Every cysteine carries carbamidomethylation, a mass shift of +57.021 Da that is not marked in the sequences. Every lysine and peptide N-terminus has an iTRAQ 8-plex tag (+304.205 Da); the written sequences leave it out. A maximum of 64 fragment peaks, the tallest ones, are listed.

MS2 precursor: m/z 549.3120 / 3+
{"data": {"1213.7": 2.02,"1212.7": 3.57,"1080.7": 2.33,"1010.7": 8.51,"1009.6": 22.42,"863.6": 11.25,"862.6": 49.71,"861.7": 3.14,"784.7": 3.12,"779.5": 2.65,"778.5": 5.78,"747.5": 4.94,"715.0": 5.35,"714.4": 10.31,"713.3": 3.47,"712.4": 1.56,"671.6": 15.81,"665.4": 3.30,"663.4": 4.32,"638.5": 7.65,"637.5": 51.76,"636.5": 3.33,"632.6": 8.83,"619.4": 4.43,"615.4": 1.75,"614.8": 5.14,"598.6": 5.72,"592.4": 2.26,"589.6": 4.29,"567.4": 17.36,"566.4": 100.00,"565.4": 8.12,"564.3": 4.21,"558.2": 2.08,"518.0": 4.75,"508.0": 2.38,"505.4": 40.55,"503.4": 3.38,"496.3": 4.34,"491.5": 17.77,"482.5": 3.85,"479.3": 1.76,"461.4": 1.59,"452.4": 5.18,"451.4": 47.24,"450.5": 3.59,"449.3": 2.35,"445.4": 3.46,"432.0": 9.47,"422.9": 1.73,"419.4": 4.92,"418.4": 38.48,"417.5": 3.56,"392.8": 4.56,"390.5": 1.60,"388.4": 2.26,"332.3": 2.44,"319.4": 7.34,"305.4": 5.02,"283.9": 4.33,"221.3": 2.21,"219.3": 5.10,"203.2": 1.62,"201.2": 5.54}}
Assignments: 451.4 y1 +K; 566.4 y2 +D; 283.9 y2(2+); 637.5 y3 +A; 319.4 y3(2+); 784.7 y4 +F; 392.8 y4(2+); 450.5 y5(2+) +D; 508.0 y6(2+) +D; 418.4 b1 +I; 632.6 b3 +LT; 747.5 b4 +D; 862.6 b5 +D; 432.0 b5(2+); 1009.6 b6 +F; 505.4 b6(2+); 1080.7 b7 +A; 598.6 b8(2+) +D; 619.4 y3-18; 503.4 a2; 419.4 b1 isotope; 452.4 y1 isotope; 567.4 y2 isotope; 638.5 y3 isotope; 863.6 b5 isotope; 1010.7 b6 isotope
Plausible peptides:
  ILTDDFADK (99%)
Elemental formula: C60[13C]14H120N16[15N]2O23; Monoisotopic mass: 1644.9184 Da; Precursor mass error: -2.6 ppm; Intensity explained: 74%; Bond coverage: 7 of 8; Precursor neutral mass: 1644.914 Da; Residues whose order the peaks leave open: L2-T3

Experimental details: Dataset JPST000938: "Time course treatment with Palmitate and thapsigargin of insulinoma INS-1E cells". The sample material stems from Rattus rattus. Recorded for this sample: material: INS-1E insulinoma cells; strain: INS-1E. The protease here was trypsin. For these measurements the instrument was LTQ Orbitrap Velos and fragmentation was done by CID. MS2 resolution: low (0.5 m/z tolerance).